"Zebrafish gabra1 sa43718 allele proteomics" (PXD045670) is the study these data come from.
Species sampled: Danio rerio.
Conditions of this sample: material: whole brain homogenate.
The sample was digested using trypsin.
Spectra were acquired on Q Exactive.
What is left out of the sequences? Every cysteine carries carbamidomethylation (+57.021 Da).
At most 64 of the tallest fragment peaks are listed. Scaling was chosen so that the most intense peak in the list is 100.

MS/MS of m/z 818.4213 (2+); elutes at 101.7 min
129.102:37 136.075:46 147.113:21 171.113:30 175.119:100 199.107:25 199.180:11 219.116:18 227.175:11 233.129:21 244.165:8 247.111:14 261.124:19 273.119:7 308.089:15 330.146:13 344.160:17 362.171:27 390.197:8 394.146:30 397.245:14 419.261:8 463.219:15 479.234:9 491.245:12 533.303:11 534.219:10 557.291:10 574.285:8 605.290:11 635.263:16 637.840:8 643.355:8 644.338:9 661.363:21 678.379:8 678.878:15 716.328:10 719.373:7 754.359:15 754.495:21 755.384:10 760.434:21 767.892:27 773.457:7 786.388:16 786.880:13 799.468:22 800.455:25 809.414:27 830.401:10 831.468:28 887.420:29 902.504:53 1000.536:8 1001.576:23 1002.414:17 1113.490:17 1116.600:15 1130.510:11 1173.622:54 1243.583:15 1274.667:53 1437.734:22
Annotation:
147.113  y1
419.261  y4
533.303  y5
661.363  y6
760.434  y7
831.468  y8
902.504  y9
1001.576  y10
1116.600  y11
1173.622  y12
1274.667  y13
637.840  y13++
1437.734  y14
719.373  y14++
767.892  y15++
199.107  b2
362.171  b3
463.219  b4
635.263  b6
129.102  y1-H2O
643.355  y6-H2O
644.338  y6-NH3
344.160  b3-H2O
716.328  b7-H2O
171.113  a2
809.414  prec-H2O++
233.129  int PY-CO
261.124  int PY
534.219  int PYTGD
136.075  Y immonium
Rank 1: TPYTGDVAAVQNSGKK 99%
PTMs: none | Formula: C70H114N20O25 | Precursor error: +1.0 ppm | Bonds covered: 13 of 15 | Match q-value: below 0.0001 | Protein: Collapsin response mediator protein 5.1 (dpysl5a, Q52PJ7) | Species: Danio rerio | Measured neutral mass: 1634.828 Da | Residues the ladder does not order: S13-K15